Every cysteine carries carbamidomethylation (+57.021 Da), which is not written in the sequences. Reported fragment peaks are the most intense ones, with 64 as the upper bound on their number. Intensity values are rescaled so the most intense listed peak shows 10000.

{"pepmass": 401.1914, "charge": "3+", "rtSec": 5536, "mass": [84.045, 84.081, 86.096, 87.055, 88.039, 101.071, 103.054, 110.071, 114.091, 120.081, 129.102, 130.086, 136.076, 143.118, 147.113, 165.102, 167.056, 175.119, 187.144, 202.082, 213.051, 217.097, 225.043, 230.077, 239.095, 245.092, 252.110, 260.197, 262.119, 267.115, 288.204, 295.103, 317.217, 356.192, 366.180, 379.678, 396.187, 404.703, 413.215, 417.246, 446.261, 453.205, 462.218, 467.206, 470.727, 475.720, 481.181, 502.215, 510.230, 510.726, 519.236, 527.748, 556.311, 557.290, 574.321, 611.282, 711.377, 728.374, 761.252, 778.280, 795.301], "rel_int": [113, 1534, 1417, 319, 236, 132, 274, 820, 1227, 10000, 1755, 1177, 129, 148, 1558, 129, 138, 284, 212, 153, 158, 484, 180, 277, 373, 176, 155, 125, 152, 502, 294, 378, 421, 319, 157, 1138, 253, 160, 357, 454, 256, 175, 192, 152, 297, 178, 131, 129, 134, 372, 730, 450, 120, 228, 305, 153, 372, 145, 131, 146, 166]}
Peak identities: y1 +K 147.11, y2 +L 260.20, y3 +G 317.22, y4 +E 446.26, y5 +Q 574.32, y6 +H 711.38, y6 2+ 356.19, y7 2+ +N 413.22, y8 2+ +D 470.73, y9 2+ +N 527.75, b2 +FN 262.12, y1-H2O 129.10, y1-NH3 130.09, y5-H2O 556.31, y5-NH3 557.29, y7-NH3 2+ 404.70, y8-NH3 2+ 462.22, y9-NH3 2+ 519.24, b2-NH3 245.09, internal ND-CO 202.08, internal ND 230.08, internal NH 252.11, internal NDNH 481.18, imm. E-H2O 84.05, imm. K-NH3 84.08, imm. L/I 86.10, imm. N 87.06, imm. D 88.04, imm. Q 101.07, imm. H 110.07, imm. F 120.08
Candidates:
1) FNDNHQEGLK, very strong
PTMs: none
Elemental formula: C51H76N16O18
Error: +0.0 ppm
Explained intensity: 74%
Source protein: tRNA pseudouridine synthase D (truD, P55985)
Protein's organism: Helicobacter pylori
Measured neutral mass: 1200.552 Da

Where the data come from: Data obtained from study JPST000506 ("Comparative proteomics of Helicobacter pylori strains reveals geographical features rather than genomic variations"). Sample conditions: organism: Helicobacter pylori. The protein sample was treated with trypsin for digestion.